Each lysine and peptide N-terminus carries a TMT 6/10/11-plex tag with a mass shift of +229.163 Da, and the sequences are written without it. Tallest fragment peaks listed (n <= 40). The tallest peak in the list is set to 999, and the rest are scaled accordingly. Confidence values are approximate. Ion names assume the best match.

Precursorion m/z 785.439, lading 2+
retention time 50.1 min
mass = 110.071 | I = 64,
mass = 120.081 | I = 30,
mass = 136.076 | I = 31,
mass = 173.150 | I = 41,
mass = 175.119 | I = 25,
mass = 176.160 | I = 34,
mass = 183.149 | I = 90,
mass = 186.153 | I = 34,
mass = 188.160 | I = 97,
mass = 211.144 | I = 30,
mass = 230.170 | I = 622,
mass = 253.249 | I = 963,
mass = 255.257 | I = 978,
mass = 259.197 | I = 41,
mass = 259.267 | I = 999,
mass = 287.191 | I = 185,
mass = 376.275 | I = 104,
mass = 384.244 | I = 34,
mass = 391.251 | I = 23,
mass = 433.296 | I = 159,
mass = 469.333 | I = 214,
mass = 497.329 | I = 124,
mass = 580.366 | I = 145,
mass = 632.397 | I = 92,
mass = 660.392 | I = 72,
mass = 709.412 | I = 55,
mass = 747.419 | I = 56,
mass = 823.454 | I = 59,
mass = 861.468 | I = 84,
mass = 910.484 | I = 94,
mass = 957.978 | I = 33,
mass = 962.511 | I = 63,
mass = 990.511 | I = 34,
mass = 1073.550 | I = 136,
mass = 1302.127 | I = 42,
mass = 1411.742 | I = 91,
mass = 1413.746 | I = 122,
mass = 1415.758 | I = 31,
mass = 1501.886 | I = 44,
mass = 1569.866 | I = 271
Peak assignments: 376.275 y1, 433.296 y2, 580.366 y3, 709.412 y4, 823.454 y5, 910.484 y6, 1073.550 y7, 287.191 b1, 384.244 b2, 497.329 b3, 660.392 b4, 747.419 b5, 861.468 b6, 990.511 b7, 259.197 a1, 469.333 a3, 632.397 a4, 962.511 a7, 1569.866 precursor, 120.081 imm(F), 136.076 imm(Y), 230.170 tag ion
Candidate peptides: {"GPIYSNEFGK": "99%"}
Formula: C67[13C]8H114N14[15N]2O20
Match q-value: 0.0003
Order not shown by the fragments: none

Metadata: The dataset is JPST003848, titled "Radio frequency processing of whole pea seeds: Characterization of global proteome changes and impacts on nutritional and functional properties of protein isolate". The sample comes from Lathyrus oleraceus subsp. oleraceus. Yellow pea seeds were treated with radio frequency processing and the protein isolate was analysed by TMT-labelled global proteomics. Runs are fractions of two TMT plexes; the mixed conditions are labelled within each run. Conditions of this sample: material: seed protein isolate. Protein digestion was performed with trypsin. Tandem mass spectra were obtained on Q Exactive.